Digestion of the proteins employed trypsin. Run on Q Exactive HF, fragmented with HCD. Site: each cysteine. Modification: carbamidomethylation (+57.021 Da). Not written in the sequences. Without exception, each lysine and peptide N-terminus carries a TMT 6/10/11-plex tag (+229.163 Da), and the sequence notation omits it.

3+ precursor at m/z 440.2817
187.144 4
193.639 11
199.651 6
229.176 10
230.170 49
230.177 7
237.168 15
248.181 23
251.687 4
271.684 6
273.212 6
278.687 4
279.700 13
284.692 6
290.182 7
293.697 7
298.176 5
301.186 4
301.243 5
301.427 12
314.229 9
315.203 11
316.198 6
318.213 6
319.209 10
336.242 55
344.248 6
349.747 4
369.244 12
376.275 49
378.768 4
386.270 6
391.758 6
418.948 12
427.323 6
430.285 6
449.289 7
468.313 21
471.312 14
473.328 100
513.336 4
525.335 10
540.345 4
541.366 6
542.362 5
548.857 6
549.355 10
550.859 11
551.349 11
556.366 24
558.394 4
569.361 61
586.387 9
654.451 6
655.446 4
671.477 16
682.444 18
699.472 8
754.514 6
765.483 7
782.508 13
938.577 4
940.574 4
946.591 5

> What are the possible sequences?
* RVTIM(+15.99)PK (high)

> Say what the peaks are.
473.328 y(2), 569.361 b(3)-NH3, 230.170 tag ion, 376.275 y(1), 556.366 y(3)-CH4SO, 468.313 b(2)-NH3, 682.444 b(4)-NH3, 671.477 a(4), 237.168 y(2)++, 782.508 b(5)-CH4SO, 418.948 prec-CH4SO+++, 193.639 b(1)++, 586.387 b(3), 699.472 b(4), 293.697 b(3)++, 386.270 b(1), 284.692 b(3)-H2O++, 558.394 a(3)